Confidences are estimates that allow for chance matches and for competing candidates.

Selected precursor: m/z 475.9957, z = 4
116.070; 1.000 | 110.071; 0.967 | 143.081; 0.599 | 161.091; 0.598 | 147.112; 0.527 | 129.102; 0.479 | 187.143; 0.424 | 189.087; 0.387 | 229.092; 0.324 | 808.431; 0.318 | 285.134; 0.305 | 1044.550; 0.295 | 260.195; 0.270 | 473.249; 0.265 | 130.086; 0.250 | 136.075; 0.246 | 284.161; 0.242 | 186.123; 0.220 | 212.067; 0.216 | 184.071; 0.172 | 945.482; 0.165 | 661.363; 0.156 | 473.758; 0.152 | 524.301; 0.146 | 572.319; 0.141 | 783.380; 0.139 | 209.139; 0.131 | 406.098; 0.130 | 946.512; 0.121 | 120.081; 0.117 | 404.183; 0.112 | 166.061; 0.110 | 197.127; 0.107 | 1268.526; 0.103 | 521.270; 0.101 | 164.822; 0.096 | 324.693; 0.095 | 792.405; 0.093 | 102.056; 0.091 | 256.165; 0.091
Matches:
1. STINNNNVVHFHYTLK, probability 99%
Modifications: none; Chemical formula: C85H129N25O25; Calculated mass: 1899.9591 Da; Order not fixed by the main ion series: S1-T2, I3-N7, Y13-T14
Matched peaks:
147.112: y1
260.195: y2
524.301: y4
661.363: y5
808.431: y6
945.482: y7
473.249: y7++
1044.550: y8
572.319: y9++
189.087: b2
129.102: y1-H2O
130.086: y1-NH3
284.161: b3-H2O
161.091: a2
229.092: internal-NN
285.134: internal-HF
110.071: H immonium
120.081: F immonium
136.075: Y immonium

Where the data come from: Digestion of the proteins employed trypsin. Instrument = Q Exactive. The peak lists were processed by MaxQuant, which moves fragments of known charge to their 1+ m/z.